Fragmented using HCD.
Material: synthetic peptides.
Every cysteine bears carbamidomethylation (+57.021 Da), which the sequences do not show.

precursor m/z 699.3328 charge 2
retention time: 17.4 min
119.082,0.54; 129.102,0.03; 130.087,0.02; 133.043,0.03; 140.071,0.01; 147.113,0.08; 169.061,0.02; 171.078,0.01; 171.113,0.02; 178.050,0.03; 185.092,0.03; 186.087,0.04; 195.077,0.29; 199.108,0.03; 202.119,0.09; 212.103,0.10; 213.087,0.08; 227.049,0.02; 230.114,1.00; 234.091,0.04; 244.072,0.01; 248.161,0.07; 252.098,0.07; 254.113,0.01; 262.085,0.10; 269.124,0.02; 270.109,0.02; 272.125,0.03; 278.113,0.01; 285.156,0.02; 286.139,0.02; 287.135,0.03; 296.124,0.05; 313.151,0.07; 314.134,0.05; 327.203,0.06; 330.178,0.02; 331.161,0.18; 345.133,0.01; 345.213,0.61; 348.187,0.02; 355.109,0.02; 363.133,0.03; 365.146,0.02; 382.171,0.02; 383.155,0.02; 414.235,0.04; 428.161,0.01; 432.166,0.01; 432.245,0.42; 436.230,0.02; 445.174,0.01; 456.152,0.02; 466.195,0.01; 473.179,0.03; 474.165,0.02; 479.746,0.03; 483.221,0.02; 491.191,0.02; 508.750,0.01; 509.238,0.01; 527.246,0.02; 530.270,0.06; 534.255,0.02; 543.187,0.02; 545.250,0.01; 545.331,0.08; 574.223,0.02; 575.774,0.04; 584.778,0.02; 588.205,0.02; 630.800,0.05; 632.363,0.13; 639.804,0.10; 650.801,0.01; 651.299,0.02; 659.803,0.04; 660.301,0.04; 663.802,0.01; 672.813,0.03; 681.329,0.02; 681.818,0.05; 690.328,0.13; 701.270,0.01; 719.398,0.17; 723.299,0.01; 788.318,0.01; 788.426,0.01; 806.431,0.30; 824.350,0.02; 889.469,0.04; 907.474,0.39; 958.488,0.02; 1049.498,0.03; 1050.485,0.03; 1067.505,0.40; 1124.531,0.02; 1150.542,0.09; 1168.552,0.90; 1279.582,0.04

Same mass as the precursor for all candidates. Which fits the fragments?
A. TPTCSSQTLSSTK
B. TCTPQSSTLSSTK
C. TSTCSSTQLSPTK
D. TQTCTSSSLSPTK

D
Matching b and y ions: 3 for A, 4 for B, 5 for C and 16 for D.

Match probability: 0.99
Fragment assignments:
* 129.102 = y1-H2O
* 130.087 = y1-NH3
* 133.043 = Imm-C(cam)
* 147.113 = y1
* 171.113 = internal PT-CO
* 185.092 = internal SP
* 199.108 = internal PT
* 202.119 = a2
* 212.103 = b2-H2O
* 213.087 = b2-NH3
* 230.114 = b2
* 234.091 = internal TC-CO
* 248.161 = y2
* 262.085 = internal TC
* 286.139 = internal SPT
* 313.151 = b3-H2O
* 314.134 = b3-NH3
* 327.203 = y3-H2O
* 331.161 = b3
* 345.213 = y3
* 363.133 = internal TCT
* 414.235 = y4-H2O
* 432.245 = y4
* 473.179 = b4-H2O
* 474.165 = b4-NH3
* 491.191 = b4
* 534.255 = y10++
* 545.331 = y5
* 575.774 = y11-H2O++
* 584.778 = y11++
* 632.363 = y6
* 639.804 = y12-H2O++
* 690.328 = p-H2O++
* 719.398 = y7
* 806.431 = y8
* 889.469 = y9-H2O
* 907.474 = y9
* 1049.498 = y10-H2O
* 1050.485 = y10-NH3
* 1067.505 = y10
* 1150.542 = y11-H2O
* 1168.552 = y11
* 1279.582 = y12-NH3